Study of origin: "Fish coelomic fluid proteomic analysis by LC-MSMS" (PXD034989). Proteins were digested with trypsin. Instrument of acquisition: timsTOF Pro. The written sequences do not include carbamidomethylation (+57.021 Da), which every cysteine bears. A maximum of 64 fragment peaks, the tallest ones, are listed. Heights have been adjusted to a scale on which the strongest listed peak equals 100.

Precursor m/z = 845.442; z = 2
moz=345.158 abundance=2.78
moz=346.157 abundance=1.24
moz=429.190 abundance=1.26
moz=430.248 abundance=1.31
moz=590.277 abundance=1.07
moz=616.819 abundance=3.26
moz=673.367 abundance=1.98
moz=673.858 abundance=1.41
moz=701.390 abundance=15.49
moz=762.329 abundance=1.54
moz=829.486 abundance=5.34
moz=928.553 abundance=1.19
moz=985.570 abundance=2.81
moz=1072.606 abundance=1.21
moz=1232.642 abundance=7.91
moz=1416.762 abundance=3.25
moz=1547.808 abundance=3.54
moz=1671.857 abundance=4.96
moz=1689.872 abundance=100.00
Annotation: 701.39 = y6; 829.49 = y7; 928.55 = y8; 985.57 = y9; 1072.61 = y10; 1232.64 = y11; 616.82 = y11²⁺; 673.37 = y12²⁺; 1416.76 = y13; 1547.81 = y14; 345.16 = b4; 762.33 = b8; 1689.87 = prec
Interpretation: AAMAICSGVKPTLNTR (99%)
Calculated mass: 1688.8702 Da | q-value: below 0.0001 | Source protein: Fibrinogen C-terminal domain-containing protein (A0A674DT99) | Location: 244-259 | Observed mass: 1688.869 Da | Order not shown by the fragments: P11-R16